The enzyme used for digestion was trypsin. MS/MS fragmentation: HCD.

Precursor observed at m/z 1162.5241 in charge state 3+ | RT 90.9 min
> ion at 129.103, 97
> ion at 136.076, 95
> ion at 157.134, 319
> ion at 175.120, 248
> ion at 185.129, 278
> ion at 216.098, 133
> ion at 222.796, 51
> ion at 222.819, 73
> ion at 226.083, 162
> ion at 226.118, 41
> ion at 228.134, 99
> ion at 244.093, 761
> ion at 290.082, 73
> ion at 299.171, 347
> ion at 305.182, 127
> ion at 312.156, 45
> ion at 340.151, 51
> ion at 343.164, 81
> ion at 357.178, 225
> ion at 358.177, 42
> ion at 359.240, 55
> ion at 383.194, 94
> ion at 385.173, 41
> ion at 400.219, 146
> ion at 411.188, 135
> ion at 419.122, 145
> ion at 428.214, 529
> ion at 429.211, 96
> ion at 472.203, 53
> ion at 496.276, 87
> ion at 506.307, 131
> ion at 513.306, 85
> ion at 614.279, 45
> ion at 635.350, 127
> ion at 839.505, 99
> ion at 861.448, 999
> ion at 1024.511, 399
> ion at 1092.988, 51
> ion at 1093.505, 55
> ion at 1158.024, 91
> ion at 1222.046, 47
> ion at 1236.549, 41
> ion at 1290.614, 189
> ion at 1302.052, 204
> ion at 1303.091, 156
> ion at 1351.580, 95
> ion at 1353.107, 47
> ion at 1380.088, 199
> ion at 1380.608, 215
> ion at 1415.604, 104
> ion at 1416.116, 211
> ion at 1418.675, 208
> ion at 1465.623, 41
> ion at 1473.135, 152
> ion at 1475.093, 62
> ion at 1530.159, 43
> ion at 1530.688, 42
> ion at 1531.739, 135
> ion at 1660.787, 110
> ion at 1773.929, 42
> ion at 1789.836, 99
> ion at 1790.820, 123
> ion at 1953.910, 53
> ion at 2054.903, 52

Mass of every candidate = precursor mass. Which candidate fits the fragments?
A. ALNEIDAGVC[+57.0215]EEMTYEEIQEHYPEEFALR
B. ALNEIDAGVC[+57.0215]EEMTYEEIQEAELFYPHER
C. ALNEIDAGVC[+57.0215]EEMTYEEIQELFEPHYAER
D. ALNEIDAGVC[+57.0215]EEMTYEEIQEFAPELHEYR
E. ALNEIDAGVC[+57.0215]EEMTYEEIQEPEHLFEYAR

Option A, ALNEIDAGVC[+57.0215]EEMTYEEIQEHYPEEFALR. Series b and y, matched ions: 21 for A, 16 for B, 16 for C, 16 for D and 17 for E.

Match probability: 0.99
Identified fragments: 136.076 = immonium Y, 157.134 = a2, 175.120 = y1, 185.129 = b2, 216.098 = internal-NE-CO, 226.083 = internal-NE-H2O, 228.134 = internal-LN, 244.093 = internal-NE, 290.082 = internal-C[+57.0215]E, 299.171 = b3, 357.178 = internal-LNE, 359.240 = y3, 400.219 = a4, 411.188 = b4-NH3, 419.122 = internal-C[+57.0215]EE, 428.214 = b4, 472.203 = internal-NEID, 506.307 = y4, 635.350 = y5, 861.448 = y7, 1024.511 = y8, 1092.988 = y17 2+, 1222.046 = y19 2+, 1290.614 = y10, 1302.052 = y20 2+, 1351.580 = y21 2+, 1380.088 = y22 2+, 1415.604 = y23 2+, 1416.116 = y23 2+ 13C, 1418.675 = y11, 1473.135 = y24 2+, 1531.739 = y12, 1660.787 = y13, 1789.836 = y14